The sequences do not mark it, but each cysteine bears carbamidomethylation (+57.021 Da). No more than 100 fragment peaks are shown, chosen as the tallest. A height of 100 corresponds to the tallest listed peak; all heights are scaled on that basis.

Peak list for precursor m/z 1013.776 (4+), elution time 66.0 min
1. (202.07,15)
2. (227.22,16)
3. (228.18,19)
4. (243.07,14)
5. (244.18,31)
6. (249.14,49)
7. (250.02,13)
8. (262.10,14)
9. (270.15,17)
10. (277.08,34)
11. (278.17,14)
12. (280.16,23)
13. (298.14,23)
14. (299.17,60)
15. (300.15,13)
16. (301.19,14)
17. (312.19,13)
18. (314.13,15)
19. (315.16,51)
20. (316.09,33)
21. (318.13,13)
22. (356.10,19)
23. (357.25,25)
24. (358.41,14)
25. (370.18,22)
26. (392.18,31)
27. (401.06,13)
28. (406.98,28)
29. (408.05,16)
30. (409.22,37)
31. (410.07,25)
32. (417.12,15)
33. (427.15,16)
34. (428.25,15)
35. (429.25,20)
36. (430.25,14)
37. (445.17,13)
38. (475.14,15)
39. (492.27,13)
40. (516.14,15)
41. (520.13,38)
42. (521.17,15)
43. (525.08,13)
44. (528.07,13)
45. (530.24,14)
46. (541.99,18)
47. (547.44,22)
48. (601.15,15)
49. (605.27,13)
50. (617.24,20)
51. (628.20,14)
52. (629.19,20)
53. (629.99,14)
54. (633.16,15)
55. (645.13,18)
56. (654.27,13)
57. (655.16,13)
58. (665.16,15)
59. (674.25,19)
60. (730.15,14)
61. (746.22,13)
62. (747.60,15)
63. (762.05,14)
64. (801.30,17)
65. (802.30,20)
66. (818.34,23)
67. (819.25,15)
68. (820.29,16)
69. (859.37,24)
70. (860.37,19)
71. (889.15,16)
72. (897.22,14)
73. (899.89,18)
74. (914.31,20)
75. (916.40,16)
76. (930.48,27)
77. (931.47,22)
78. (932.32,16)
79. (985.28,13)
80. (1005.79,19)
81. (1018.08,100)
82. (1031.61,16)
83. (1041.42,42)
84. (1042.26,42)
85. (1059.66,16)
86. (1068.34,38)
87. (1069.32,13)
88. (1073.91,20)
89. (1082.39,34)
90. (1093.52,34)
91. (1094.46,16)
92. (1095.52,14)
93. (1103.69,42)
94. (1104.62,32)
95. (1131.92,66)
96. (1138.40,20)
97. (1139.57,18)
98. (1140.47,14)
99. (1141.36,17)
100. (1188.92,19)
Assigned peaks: y2+ (262.10), y6+ (674.25), y8+ (859.37), y9+ (930.48), y10+ (1093.52), y19++ (1068.34), y20++ (1103.69), y29+++ (1041.42), b2+ (277.08), b3+ (392.18), b4+ (520.13), b7+ (818.34), y3-H2O+ (315.16), b7-NH3+ (801.30), a2+ (249.14), a5+ (605.27), b4+ iso1 (521.17), b7+ iso1 (819.25), y10+ iso1 (1094.46)
Best hit: IYDQLNAIAPTVFAESLAGNWKDNLTLYANAVNKADK (confident)
Modified residues: none
Elemental formula: C183H283N47O57
Calculated mass: 4051.0691 Da
Intensity explained: 25%
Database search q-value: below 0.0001
From protein: Probable siderophore-binding lipoprotein YfiY (yfiY, O31567)
Taxon: Bacillus subtilis
Measured neutral mass: 4051.075 Da
Residues whose order the peaks leave open: I1-Y2, L5-A7, A9-L17, G19-L27, N30-A31, V32-A35, D36-K37

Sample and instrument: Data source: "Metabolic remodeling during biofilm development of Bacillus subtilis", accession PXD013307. Sample species: Bacillus subtilis subsp. subtilis NCIB 3610 = ATCC 6051 = DSM 10. Experimental condition: strain: NCIB 3610; material: pellicle biofilm cells; time: 32 h. Digestion was done with trypsin. Dissociation method: HCD. Expect fragment mass errors of up to 0.5 m/z.